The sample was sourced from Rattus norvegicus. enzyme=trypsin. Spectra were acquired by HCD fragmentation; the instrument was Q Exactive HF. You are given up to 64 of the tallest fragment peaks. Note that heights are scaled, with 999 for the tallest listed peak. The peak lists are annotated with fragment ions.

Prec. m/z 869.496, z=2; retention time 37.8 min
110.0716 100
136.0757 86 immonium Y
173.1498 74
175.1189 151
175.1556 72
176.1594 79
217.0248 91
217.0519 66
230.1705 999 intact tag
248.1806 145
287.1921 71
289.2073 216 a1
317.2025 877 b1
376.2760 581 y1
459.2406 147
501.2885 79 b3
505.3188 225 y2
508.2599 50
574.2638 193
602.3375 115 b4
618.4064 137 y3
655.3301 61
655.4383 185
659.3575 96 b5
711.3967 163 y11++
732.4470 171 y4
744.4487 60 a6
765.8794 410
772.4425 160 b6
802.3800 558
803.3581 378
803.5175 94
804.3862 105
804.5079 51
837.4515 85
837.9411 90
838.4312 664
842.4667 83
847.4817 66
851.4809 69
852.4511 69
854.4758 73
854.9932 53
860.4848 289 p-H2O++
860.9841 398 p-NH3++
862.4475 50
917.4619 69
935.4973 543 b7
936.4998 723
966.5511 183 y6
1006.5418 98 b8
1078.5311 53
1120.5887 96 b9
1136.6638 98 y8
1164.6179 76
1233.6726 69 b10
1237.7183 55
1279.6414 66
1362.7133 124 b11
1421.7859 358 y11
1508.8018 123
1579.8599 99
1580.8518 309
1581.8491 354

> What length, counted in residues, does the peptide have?
A total of 12 residues.

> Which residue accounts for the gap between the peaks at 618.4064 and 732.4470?
The gap is 114.0406, which matches asparagine (N), residue mass 114.0429.

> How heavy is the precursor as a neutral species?
The neutral mass is 1736.977 Da, from (m/z − 1.00728) × 2.

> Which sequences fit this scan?
[TMT6plex]-SPSTGLYANLEK[TMT6plex] (prob. 0.99)